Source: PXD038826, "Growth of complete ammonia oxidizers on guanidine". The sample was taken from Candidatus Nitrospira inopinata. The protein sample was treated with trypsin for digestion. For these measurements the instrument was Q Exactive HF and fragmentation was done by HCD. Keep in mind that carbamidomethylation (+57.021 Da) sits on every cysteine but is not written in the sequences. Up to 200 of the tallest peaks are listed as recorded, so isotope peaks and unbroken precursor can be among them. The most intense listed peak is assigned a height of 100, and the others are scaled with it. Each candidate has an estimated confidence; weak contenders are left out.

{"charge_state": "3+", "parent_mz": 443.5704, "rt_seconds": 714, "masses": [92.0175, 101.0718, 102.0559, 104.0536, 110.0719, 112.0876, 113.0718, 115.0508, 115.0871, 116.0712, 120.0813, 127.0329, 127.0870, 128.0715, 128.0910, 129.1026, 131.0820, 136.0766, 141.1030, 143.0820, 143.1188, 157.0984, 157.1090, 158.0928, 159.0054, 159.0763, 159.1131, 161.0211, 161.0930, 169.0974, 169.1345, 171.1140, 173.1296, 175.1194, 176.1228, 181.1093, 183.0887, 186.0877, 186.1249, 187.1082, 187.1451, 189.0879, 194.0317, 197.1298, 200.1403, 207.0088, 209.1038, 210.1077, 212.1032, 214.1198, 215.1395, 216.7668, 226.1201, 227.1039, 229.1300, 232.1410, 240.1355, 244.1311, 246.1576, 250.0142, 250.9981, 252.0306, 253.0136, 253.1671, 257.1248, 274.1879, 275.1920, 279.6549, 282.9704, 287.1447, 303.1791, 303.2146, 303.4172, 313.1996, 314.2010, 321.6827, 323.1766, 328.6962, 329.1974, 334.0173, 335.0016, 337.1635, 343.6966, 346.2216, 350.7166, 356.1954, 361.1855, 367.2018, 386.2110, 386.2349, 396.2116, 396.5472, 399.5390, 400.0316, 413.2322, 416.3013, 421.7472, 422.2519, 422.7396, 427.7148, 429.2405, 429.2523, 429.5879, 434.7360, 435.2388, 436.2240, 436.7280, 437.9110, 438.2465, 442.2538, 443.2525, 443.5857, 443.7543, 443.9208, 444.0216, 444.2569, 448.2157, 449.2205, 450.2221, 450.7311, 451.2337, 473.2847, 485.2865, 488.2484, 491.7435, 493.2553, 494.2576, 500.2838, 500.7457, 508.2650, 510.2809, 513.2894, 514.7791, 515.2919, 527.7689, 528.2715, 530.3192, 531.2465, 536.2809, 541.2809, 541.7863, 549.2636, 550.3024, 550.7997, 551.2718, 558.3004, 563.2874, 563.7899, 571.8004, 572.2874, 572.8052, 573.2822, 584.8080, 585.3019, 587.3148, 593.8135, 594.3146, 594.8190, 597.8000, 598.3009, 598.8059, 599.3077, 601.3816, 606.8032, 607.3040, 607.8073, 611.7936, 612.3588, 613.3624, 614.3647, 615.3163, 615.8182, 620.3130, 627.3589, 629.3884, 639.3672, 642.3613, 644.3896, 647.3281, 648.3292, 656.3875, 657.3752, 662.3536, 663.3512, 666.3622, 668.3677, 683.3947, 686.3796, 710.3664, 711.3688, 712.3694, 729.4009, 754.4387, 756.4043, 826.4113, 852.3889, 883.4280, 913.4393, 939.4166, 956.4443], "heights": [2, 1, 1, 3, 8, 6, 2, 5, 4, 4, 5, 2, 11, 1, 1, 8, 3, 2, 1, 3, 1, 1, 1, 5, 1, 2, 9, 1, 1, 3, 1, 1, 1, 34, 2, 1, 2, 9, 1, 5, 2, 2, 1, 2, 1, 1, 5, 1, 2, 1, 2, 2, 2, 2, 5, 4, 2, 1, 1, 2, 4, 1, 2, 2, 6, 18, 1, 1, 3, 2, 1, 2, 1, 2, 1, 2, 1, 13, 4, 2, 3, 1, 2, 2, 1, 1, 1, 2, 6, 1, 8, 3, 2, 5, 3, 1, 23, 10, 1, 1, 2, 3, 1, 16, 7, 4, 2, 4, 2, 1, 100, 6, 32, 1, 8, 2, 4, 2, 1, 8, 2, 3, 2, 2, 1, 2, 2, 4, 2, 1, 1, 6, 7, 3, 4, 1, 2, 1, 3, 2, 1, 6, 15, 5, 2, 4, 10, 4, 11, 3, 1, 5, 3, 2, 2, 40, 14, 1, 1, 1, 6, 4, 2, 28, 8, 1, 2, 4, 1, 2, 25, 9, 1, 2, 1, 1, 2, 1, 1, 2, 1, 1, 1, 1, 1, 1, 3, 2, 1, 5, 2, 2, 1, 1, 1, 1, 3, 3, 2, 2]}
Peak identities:
  175.1194 y1 +R
  274.1879 y2 +V
  500.2838 y4 +PE
  656.3875 y5 +R
  328.6962 y5(2+)
  386.2110 y6(2+) +D
  450.7311 y7(2+) +E
  536.2809 y8(2+) +K(carb)
  571.8004 y9(2+) +A
  615.3163 y10(2+) +S
  187.1082 b2 +VS
  337.1635 b6(2+)
  157.1090 y1-18
  158.0928 y1-17
  883.4280 y7-17
  527.7689 y8-17(2+)
  563.2874 y9-17(2+)
  606.8032 y10-17(2+)
  169.0974 b2-18
  240.1355 b3-18
  159.1131 a2
  102.0559 imm E
  112.0876 imm R-17
  176.1228 y1 13C
  275.1920 y2 13C
  329.1974 y5(2+) 13C
  451.2337 y7(2+) 13C
  528.2715 y8-17(2+) 13C
  563.7899 y9-17(2+) 13C
  607.3040 y10-17(2+) 13C
  607.8073 y10-17(2+) 13C2
  615.8182 y10(2+) 13C
Possible sequences:
* VSAK(carb)EDRPEVR (confidence 0.85)
Molecular formula: C54H93N19O20
Precursor error: +3.7 ppm
Matched intensity: 27%
Bonds covered: 9 of 10
Species: Candidatus Nitrospira
Residues whose order the peaks leave open: P8-E9